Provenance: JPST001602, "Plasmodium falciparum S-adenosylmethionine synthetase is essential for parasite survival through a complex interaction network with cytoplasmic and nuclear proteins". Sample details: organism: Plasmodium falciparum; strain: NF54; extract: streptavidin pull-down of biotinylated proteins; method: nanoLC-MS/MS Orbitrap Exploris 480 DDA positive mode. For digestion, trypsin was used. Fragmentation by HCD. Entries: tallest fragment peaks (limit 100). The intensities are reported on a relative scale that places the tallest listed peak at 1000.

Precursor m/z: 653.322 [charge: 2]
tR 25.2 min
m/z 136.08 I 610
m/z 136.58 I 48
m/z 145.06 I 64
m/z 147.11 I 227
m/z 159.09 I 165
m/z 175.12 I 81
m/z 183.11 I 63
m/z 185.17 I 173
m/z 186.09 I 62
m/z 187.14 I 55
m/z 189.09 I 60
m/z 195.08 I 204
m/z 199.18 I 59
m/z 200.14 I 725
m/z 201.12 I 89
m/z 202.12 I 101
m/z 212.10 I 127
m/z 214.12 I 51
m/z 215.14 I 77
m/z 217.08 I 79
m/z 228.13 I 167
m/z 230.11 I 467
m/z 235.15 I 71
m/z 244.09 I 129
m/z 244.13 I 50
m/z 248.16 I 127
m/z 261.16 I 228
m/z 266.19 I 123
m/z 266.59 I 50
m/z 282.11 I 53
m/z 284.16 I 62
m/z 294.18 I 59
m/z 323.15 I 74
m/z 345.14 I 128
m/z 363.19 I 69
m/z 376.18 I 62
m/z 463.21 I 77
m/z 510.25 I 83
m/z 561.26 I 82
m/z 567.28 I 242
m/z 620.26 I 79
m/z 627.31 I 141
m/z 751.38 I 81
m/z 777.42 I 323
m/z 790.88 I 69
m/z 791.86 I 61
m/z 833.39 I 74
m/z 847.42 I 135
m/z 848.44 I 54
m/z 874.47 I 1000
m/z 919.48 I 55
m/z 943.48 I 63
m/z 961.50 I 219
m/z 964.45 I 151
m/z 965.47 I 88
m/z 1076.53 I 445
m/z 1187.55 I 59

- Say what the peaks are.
  147.11  y1
189.09  internal-DT-CO
202.12  a2
212.10  b2-H2O
217.08  internal-DT
230.11  b2
244.09  internal-QD
248.16  y2
345.14  b3
363.19  y3
510.25  y4
567.28  y5
627.31  internal-PPLGFD
777.42  y7
874.47  y8
943.48  y9-H2O
961.50  y9
1076.53  y10
1187.55  y11-NH3

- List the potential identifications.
  TQDSPPLGFDTK, 0.99

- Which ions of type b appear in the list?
  b2 and b3.

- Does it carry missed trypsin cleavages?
  No missed sites.

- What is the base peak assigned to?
  Ion y8 is the peak at m/z 874.47: the last 8 residues (PPLGFDTK), charge 1+.

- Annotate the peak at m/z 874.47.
  Ion y8 is the peak at m/z 874.47: the last 8 residues (PPLGFDTK), charge 1+.